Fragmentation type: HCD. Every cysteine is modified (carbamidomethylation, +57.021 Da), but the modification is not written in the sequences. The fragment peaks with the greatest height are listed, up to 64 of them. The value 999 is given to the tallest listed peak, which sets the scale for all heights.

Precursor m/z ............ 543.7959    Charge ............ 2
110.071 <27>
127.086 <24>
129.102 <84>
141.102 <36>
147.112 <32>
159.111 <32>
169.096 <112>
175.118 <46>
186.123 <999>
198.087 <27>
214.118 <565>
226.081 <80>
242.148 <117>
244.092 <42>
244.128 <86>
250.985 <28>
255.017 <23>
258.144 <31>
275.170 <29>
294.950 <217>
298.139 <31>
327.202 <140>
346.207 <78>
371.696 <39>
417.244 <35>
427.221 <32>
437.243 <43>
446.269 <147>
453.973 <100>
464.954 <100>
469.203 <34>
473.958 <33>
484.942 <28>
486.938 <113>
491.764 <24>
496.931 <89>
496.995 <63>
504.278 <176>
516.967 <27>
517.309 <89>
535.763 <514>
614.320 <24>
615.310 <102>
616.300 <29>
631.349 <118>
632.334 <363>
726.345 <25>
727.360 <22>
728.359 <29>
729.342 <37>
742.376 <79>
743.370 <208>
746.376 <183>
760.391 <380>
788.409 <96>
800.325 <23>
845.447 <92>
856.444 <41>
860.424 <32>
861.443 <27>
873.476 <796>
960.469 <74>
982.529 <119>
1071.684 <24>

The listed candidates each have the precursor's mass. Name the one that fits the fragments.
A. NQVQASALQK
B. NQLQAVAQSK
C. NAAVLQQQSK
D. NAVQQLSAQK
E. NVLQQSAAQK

E, namely NVLQQSAAQK. Matched b and y ions stand at 2 for A, 1 for B, 1 for C, 3 for D and 11 for E.

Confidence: 99%
Peak labels: a2+ (186.123); y8+ (873.476); b2+ (214.118); y7+ (760.391); y6+ (632.334); y7-NH3+ (743.370); y5+ (504.278); b3+ (327.202); internal LQ (242.148); y6-NH3+ (615.310); y5-NH3++ (244.128); y1-H2O+ (129.102); y7-H2O+ (742.376); y3+ (346.207); y8++ (437.243); y8-NH3+ (856.444); y7-H2O++ (371.696); y4+ (417.244); y1+ (147.112); y2-NH3+ (258.144); y2+ (275.170); y6-H2O+ (614.320)